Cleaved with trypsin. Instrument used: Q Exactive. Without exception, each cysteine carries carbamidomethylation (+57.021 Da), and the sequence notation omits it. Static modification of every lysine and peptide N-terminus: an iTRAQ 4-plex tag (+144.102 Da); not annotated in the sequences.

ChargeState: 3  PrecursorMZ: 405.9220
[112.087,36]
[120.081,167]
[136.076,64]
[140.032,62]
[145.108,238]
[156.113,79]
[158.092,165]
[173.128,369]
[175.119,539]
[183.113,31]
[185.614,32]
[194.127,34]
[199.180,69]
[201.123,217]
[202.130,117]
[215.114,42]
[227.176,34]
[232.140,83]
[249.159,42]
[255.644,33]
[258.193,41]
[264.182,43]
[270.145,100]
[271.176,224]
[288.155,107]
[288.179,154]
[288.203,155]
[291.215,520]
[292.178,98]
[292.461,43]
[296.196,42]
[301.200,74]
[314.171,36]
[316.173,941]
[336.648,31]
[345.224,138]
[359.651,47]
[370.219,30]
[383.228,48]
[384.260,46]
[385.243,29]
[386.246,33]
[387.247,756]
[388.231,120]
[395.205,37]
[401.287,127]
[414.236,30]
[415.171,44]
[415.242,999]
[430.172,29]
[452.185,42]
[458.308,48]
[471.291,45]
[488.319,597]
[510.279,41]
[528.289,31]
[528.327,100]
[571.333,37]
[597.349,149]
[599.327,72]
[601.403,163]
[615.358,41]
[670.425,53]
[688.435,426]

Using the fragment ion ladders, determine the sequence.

The precursor ion (m/z 405.9220, charge 3+) has a neutral mass of 1214.744 Da.

The y series goes from the C-terminus, and its starting value is water plus a proton (19.018):
y1 175.119: +156.101 = R
y2 288.203: +113.084 = L/I
y3 401.287: +113.084 = L/I
y4 488.319: +87.032 = S
y5 601.403: +113.084 = L/I
y6 688.435: +87.032 = S
Remaining mass between the last y ion and MH+: 527.32 = an unread stretch

The b series is read from the N-terminus and starts from a proton (1.007):
b1 202.130: +201.123 = G with the terminal +144.10
b2 316.173: +114.043 = N
b3 415.242: +99.069 = V
b4 528.327: +113.085 = L/I
b5 615.358: +87.031 = S

The matching sequence is GNVLSLSLLR, which has a calculated mass of 1214.747 Da. The masses do not tell L from I, so that choice is not read from the ladders.

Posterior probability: 99%
Annotation:
- imm. R-NH3, 112.087
- intact tag, 145.108
- y1-NH3, 158.092
- LS-CO internal, 173.128
- y1, 175.119
- LS-H2O internal, 183.113
- LL-CO internal, 199.180
- LS internal, 201.123
- b1, 202.130
- LL internal, 227.176
- SLS-H2O internal, 270.145
- y2-NH3, 271.176
- SLS internal, 288.155
- a2, 288.179
- y2, 288.203
- b2, 316.173
- y3-NH3, 384.260
- a3, 387.247
- y3, 401.287
- NVLS internal, 414.236
- b3, 415.242
- y4-NH3, 471.291
- y4, 488.319
- b4, 528.327
- b5-H2O, 597.349
- y5, 601.403
- b5, 615.358
- y6-H2O, 670.425
- y6, 688.435